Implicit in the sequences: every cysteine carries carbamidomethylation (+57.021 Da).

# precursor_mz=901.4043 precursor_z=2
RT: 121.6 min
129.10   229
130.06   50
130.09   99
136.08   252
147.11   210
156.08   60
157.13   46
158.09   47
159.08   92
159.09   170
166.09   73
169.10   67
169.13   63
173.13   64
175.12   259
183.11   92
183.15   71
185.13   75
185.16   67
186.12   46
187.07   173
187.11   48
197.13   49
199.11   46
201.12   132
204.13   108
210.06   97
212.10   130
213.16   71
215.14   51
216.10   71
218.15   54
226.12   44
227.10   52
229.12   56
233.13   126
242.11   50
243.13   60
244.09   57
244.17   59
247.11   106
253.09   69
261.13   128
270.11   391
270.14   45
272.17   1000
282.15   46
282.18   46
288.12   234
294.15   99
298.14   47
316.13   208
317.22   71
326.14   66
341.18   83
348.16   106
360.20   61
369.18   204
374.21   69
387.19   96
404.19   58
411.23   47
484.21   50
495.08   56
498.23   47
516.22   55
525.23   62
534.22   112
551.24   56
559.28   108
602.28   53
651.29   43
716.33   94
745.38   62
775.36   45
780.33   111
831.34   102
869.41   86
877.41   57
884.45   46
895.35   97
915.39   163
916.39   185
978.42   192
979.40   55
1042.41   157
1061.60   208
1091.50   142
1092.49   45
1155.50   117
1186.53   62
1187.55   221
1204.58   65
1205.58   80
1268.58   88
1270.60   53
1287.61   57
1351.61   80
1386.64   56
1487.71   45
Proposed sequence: DATVM[+15.9949]LLFDNDEQM[+15.9949]K - almost certain
Modified residues: oxidation on M5 and oxidation on M14
Formula: C75H120N18O29S2
Calculated monoisotopic mass: 1800.7910 Da
Precursor error: +1.7 ppm
Protein match: 26S proteasome non-ATPase regulatory subunit 8 (rpn-12, Q23449)
Position in protein: 187-201
Measured neutral mass: 1800.794 Da
Stretches of unproven order: D1-A2, N10-D11, E12-Q13
Fragment annotation: y1 = 147.11; y2 = 294.15; y4 = 551.24; y6 = 780.33; y7 = 895.35; y8 = 1042.41; y9 = 1155.50; y10 = 1268.58; b2 = 187.07; b3 = 288.12; b4 = 387.19; b5 = 534.22; y1-H2O = 129.10; y1-NH3 = 130.09; y3-H2O = 404.19; y7-CH4SO = 831.34; y8-CH4SO = 978.42; y9-CH4SO = 1091.50; y10-CH4SO = 1204.58; y11-CH4SO = 1351.61; b3-H2O = 270.11; b4-H2O = 369.18; b5-H2O = 516.22; b11-CH4SO = 1187.55; a2 = 159.08; internal TVM[+15.9949] = 348.16; internal VM[+15.9949]L = 360.20; internal M[+15.9949]LL = 374.21; y10-CH4SO iso1 = 1205.58

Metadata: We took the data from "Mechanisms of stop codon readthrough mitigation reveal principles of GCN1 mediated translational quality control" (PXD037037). Species listed for the study: Caenorhabditis elegans and Homo sapiens. Digestion was done with trypsin. Instrument = Q Exactive HF; fragmentation = HCD.